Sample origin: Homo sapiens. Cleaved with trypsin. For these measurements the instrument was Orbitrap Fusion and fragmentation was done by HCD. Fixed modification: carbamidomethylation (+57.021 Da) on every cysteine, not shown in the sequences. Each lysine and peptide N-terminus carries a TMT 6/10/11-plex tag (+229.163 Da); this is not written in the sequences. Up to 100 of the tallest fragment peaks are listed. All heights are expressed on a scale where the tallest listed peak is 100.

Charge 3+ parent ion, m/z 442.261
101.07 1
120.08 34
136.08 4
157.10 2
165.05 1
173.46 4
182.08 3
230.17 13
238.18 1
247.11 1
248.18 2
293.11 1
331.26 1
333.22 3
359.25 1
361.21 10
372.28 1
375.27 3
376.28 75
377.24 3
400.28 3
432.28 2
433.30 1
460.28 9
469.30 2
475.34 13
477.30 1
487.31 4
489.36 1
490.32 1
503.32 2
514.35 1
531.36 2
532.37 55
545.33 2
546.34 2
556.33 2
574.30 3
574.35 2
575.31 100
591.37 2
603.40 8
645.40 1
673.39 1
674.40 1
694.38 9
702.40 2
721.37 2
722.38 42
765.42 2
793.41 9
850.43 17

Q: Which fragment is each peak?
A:
376.28: y1 +K
475.34: y2 +V
238.18: y2^2+
532.37: y3 +G
603.40: y4 +A
361.21: b1 +M
460.28: b2 +V
575.31: b3 +D
722.38: b4 +F
793.41: b5 +A
850.43: b6 +G
359.25: y1-NH3
514.35: y3-H2O
333.22: a1
432.28: a2
694.38: a4
765.42: a5
157.10: internal-GV
120.08: Imm-F
230.17: cleaved tag

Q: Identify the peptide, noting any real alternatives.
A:
#1 MVDFAGVK | 99%